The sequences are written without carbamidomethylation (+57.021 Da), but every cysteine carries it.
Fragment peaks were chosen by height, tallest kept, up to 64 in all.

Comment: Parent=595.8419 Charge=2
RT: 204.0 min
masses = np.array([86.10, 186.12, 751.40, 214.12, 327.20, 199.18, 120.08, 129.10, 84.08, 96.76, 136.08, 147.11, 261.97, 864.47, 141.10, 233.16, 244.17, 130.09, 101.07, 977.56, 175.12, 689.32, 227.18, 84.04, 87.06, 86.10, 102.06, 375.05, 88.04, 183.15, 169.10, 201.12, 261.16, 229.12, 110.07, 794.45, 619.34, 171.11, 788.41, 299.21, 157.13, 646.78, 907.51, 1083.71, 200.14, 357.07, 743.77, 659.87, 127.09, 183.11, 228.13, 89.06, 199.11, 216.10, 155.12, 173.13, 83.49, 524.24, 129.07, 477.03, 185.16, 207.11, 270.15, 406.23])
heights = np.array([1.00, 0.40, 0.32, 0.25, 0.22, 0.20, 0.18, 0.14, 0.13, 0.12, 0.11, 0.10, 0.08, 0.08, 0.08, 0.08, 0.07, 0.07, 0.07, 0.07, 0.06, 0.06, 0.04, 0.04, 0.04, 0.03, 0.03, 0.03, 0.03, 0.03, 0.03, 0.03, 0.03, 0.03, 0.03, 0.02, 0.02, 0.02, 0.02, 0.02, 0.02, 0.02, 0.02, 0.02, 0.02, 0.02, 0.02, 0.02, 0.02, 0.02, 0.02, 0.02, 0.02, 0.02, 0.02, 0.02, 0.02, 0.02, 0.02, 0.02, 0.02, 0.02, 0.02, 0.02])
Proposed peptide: NVLIPTFSATK
ID confidence: very high
Mods: none | Formula: C55H91N13O16 | Share of listed intensity explained: 68% | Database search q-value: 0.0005 | Order taken from the database: N1-V2, P5-F7, S8-T10
Fragment assignments: [(84.08, "imm. K-17"), (86.10, "imm. L/I"), (87.06, "a1"), (120.08, "imm. F"), (129.10, "y1-18"), (130.09, "y1-17"), (147.11, "y1"), (171.11, "internal PT-28"), (186.12, "a2"), (199.11, "internal PT"), (199.18, "internal LI-28"), (214.12, "b2"), (227.18, "internal LI"), (299.21, "a3"), (327.20, "b3"), (406.23, "y4"), (751.40, "y7"), (864.47, "y8"), (977.56, "y9")]

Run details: The sample originates from Trichoplax sp. H2. The protease here was trypsin. Instrument: Q Exactive (fragmentation by HCD).